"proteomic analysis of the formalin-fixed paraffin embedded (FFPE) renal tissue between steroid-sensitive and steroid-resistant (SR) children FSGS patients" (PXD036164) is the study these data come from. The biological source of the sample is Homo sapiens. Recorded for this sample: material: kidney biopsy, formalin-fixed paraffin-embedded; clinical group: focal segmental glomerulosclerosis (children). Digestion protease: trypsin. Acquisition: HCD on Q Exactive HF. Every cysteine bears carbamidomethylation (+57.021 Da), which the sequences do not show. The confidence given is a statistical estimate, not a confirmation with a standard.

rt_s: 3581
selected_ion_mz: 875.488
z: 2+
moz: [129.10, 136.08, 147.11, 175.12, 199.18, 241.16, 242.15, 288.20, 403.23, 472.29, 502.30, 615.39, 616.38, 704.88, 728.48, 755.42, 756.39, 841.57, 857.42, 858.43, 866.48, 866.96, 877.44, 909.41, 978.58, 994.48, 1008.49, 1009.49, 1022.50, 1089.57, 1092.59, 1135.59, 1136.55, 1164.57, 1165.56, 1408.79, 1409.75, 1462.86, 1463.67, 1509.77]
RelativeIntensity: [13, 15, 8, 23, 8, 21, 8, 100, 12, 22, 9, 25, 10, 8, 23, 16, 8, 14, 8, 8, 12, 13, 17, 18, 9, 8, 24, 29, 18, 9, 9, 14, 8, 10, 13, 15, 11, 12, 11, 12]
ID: [Formyl]-IVTGGSDNHLILVDLR - probable, 85%
Modified residues: formylation on the N-terminus; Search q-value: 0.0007; From protein: Serine hydroxymethyltransferase, cytosolic (SHMT1, P34896); Organism: Homo sapiens; Precursor neutral mass: 1748.961 Da; Residues whose order the peaks leave open: I1-V2, G4-H9
Fragment matches: {"y1": 175.12, "b2": 241.16, "y2": 288.20, "y3": 403.23, "y4": 502.30, "y5": 615.39, "y13^2": 704.88, "y6": 728.48, "y14^2": 755.42, "y7": 841.57, "precursor-H2O^2": 866.48, "precursor-NH3^2": 866.96, "b9": 909.41, "b10": 1022.50, "b11": 1135.59}